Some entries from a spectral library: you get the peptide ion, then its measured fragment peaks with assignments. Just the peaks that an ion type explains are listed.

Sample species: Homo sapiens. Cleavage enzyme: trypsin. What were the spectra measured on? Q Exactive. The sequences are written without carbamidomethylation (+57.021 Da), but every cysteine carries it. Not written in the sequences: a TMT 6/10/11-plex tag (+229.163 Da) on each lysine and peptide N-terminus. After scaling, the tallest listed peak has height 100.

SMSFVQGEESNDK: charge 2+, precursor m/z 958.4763
120.081,4 = immonium F
228.133,3 = VQ internal
230.170,100 = whole tag
289.208,15 = a1
317.203,35 = b1
376.276,39 = y1
420.248,15 = a2
430.233,4 = b2-H2O
448.243,16 = b2
491.305,4 = y2
507.281,16 = a3
517.265,10 = b3-H2O
535.276,40 = b3
605.346,7 = y3
654.350,29 = a4
664.332,5 = b4-H2O
682.346,41 = b4
692.378,10 = y4
753.419,8 = a5
781.414,19 = b5
821.421,6 = y5
909.473,6 = b6
1007.484,11 = y7
1067.542,4 = a8
1095.534,6 = b8
1234.614,4 = y9
Est. probability: 99%

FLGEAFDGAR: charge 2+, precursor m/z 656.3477
120.081,28 = immonium F
158.092,21 = y1-NH3
175.119,40 = y1
230.170,82 = whole tag
286.151,5 = y3-NH3
303.178,100 = y3
349.243,17 = a1
377.237,30 = b1
401.178,5 = y4-NH3
462.327,3 = a2
490.324,12 = b2
547.344,4 = b3
636.310,11 = y6
648.391,4 = a4
676.384,24 = b4
729.418,3 = b5-H2O
747.427,23 = b5
822.380,4 = y8
894.498,4 = b6
935.461,9 = y9
1009.522,14 = b7
1066.538,3 = b8
Est. probability: 99%

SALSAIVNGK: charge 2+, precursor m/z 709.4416
159.077,3 = SA internal
185.128,3 = AL internal
230.170,100 = whole tag
254.150,5 = ALS-H2O internal
272.161,9 = ALS internal
289.208,20 = a1
317.203,38 = b1
343.197,4 = ALSA internal
360.245,28 = a2
370.230,7 = b2-H2O
376.276,9 = y1
388.240,45 = b2
433.299,17 = y2
473.330,15 = a3
501.325,32 = b3
547.342,18 = y3
560.362,7 = a4
570.349,16 = b4-H2O
588.358,50 = b4
631.398,12 = a5
641.384,16 = b5-H2O
646.412,12 = y4
659.395,44 = b5
744.484,6 = a6
759.490,7 = y5
772.480,15 = b6
917.571,5 = y7
Est. probability: 99%

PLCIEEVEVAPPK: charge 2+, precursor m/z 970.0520
102.055,4 = immonium E
133.043,2 = immonium C(cam)
141.102,3 = AP-CO internal
169.097,4 = AP internal
201.124,3 = EV-CO internal
229.119,6 = EV internal
230.170,90 = whole tag
246.127,5 = LC-CO internal
259.092,3 = EE internal
274.122,3 = LC internal
327.224,3 = b1
358.161,2 = EEV internal
376.276,82 = y1
403.165,6 = CIE internal
412.312,22 = a2
440.307,31 = b2
473.329,57 = y2
487.202,2 = EEVE internal
532.207,4 = CIEE internal
552.371,7 = y3-H2O
570.381,100 = y3
572.343,22 = a3
600.338,62 = b3
641.418,23 = y4
685.427,15 = a4
713.421,27 = b4
740.487,2 = y5
814.470,13 = a5
842.465,50 = b5
869.529,4 = y6
1042.583,10 = a7
1070.576,45 = b7
1171.621,12 = a8
1199.619,90 = b8
1270.690,7 = a9
1280.670,2 = b9-H2O
1298.689,28 = b9
1369.725,16 = b10
Est. probability: 99%

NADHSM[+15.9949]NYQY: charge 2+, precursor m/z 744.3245
101.071,4 = immonium Q
110.071,41 = immonium H
136.076,30 = immonium Y
225.098,6 = HS internal
230.170,35 = whole tag
235.075,10 = SM[+15.9949] internal
262.085,4 = M[+15.9949]N internal
292.129,15 = y2-H2O
316.218,4 = a1
344.213,14 = b1
349.118,5 = SM[+15.9949]N internal
415.250,13 = b2
499.716,5 = b7-NH3^2
502.280,5 = a3
508.227,7 = b7^2
530.277,100 = b3
639.341,31 = a4
667.336,82 = b4
726.373,20 = a5
736.358,39 = b5-H2O
754.369,47 = b5
883.393,10 = b6-H2O
901.402,15 = b6
951.448,13 = b7-CH4SO
1114.508,8 = b8-CH4SO
Est. probability: 98%